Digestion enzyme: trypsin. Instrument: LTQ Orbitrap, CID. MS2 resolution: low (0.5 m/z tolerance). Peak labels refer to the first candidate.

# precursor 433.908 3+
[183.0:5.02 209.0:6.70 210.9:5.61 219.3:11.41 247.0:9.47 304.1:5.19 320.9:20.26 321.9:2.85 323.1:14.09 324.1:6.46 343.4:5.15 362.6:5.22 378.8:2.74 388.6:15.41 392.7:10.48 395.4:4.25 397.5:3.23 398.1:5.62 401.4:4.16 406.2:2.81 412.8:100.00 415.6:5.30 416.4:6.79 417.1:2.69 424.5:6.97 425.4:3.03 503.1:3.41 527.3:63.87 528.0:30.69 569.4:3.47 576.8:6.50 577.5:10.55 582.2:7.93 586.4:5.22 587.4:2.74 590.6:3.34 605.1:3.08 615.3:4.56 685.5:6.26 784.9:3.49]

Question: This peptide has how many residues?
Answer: Number of residues: 12.

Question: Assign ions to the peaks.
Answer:
y5 586.4
y6 +V 685.5
y6++ 343.4
y10++ 527.3
b2 +M(ox)V 247.0
b3 +G 304.1
b8++ 401.4
a2 219.3

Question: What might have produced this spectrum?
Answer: M(ox)VGIVVVSHSQK
Assignment confidence: 0.99

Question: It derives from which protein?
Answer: phosphoenolpyruvate--glycerone phosphotransferase (dhaM_1, A0A1F2PMS7, Acetobacterium wieringae), residues 1 to 12.

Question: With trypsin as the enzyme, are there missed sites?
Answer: No site was missed.